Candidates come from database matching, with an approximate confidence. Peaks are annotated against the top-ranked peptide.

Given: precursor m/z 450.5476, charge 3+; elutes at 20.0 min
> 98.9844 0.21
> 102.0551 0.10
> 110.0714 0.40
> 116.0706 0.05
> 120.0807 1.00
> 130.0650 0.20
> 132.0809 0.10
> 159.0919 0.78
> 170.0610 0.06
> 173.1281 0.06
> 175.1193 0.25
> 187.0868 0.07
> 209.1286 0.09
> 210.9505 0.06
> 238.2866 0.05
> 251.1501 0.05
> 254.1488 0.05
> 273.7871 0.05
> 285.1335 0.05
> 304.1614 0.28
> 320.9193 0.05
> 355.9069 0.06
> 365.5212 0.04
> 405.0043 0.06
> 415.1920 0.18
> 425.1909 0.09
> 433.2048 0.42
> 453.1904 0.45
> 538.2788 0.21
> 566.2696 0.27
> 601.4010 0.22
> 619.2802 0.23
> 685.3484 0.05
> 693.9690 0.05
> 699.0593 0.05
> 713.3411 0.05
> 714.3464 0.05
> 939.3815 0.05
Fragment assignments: 175.1193 is y1; 304.1614 is y2; 433.2048 is y3; 619.2802 is y4; 415.1920 is y3-H2O; 453.1904 is b4-H2O; 566.2696 is b5-H2O; 713.3411 is b6-H2O; 102.0551 is a1; 251.1501 is HL internal; 285.1335 is FH internal; 110.0714 is imm(H); 120.0807 is imm(F); 159.0919 is imm(W)
Likeliest peptide: EGFHLFWEER
Chance of being right: 0.90
Formula: C64H84N16O17
Theoretical neutral mass: 1348.6200 Da
Matched intensity: 69%
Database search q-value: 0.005
Order not shown by the fragments: E1-F6

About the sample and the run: Sample details: organism: Helicobacter pylori. Protease for the digest: trypsin.